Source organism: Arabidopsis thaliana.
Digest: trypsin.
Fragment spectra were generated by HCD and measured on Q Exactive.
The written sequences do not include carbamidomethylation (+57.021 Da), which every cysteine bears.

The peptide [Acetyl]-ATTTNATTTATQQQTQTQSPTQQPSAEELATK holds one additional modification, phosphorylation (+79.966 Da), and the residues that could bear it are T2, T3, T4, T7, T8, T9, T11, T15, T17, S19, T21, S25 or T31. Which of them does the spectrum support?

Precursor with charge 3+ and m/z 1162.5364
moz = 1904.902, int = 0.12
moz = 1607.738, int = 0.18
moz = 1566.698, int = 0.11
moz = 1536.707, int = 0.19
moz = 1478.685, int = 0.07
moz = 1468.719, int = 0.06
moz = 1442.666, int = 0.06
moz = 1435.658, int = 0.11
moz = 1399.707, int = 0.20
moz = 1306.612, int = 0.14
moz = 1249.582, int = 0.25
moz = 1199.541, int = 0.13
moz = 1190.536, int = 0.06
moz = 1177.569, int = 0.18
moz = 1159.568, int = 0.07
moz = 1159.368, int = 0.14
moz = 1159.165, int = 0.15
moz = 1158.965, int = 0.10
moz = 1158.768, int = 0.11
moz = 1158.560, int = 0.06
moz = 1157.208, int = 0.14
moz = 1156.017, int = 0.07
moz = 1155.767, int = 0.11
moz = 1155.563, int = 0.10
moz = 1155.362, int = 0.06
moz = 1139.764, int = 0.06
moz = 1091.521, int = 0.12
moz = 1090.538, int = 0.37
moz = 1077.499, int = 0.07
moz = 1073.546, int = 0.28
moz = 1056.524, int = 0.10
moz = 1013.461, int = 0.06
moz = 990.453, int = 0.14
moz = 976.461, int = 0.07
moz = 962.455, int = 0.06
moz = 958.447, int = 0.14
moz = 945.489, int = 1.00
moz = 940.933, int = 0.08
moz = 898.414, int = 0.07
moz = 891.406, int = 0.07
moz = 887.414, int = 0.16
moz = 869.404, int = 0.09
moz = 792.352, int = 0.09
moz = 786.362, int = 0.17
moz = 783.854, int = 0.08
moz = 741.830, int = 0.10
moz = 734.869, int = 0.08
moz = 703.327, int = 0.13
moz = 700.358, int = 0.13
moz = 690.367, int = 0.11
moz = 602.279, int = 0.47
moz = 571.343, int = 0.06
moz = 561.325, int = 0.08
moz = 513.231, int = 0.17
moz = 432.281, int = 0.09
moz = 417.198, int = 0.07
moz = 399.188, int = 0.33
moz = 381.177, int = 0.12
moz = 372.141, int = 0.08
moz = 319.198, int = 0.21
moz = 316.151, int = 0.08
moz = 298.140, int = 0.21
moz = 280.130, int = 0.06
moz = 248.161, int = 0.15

The modification resides on S19; written in full, [Acetyl]-ATTTNATTTATQQQTQTQS[Phospho]PTQQPSAEELATK. The ion evidence from y14^2 at 783.854 and y14 at 1566.698 matches a modified S19 and not a modification on T17. Checked against y13^2 at 700.358 and y13 at 1399.707: S19 fits, no fit for T21. The evidence from y14^2 at 783.854, y16^2 at 898.414 and y14 at 1566.698 fits S19 and not T15.

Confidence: 99%
Marked peaks:
* 248.161 = y2
* 298.140 = b3-H2O
* 316.151 = b3
* 319.198 = y3
* 399.188 = b4-H2O
* 417.198 = b4
* 432.281 = y4
* 513.231 = b5-H2O
* 561.325 = y5
* 602.279 = b6
* 690.367 = y6
* 700.358 = y13^2
* 703.327 = b7
* 734.869 = y14-H3PO4^2
* 783.854 = y14^2
* 786.362 = b8-H2O
* 887.414 = b9-H2O
* 898.414 = y16^2
* 945.489 = y9
* 958.447 = b10-H2O
* 976.461 = b10
* 1056.524 = y10-NH3
* 1073.546 = y10
* 1077.499 = b11
* 1399.707 = y13
* 1442.666 = y26^2
* 1468.719 = y14-H3PO4
* 1566.698 = y14